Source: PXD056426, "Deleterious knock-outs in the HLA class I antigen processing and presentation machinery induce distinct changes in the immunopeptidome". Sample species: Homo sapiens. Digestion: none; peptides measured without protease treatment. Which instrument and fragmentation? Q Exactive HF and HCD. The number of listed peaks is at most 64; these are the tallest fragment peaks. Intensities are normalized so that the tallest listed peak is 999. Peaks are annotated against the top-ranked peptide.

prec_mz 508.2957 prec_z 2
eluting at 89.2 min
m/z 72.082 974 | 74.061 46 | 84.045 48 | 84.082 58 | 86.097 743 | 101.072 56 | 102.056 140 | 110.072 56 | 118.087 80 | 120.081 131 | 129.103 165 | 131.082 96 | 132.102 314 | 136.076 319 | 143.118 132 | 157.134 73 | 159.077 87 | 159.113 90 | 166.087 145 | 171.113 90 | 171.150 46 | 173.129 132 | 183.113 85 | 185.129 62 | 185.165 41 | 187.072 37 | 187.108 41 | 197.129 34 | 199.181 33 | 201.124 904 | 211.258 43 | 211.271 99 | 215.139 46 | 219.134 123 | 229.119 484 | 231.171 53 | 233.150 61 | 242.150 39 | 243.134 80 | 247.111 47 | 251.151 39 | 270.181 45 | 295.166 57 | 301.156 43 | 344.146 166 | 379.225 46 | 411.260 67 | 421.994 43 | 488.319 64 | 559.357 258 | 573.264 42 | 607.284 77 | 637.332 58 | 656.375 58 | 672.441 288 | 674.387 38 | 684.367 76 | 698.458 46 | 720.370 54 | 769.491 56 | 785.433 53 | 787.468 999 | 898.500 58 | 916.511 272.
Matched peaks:
132.10  y1 +L
219.13  y2 +S
488.32  y4 +RI
559.36  y5 +A
672.44  y6 +L
787.47  y7 +D
916.51  y8 +E
229.12  b2 +VE
344.15  b3 +D
684.37  b6 +LAR
898.50  y8-H2O
201.12  a2
656.38  a6
157.13  int LA-CO
185.13  int LA
72.08  immonium V
84.05  immonium E-H2O
86.10  immonium L/I
102.06  immonium E
Leading candidate: VEDLARISL
Chance of being right: 99%
Other candidates: nothing close
Mods: none
Calculated mass: 1014.5710 Da
Precursor error: +5.8 ppm
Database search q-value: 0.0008
Protein match: ATP-dependent RNA helicase DDX18 (DDX18, Q9NVP1)
Taxon: Homo sapiens
Precursor neutral mass: 1014.577 Da
Order taken from the database: none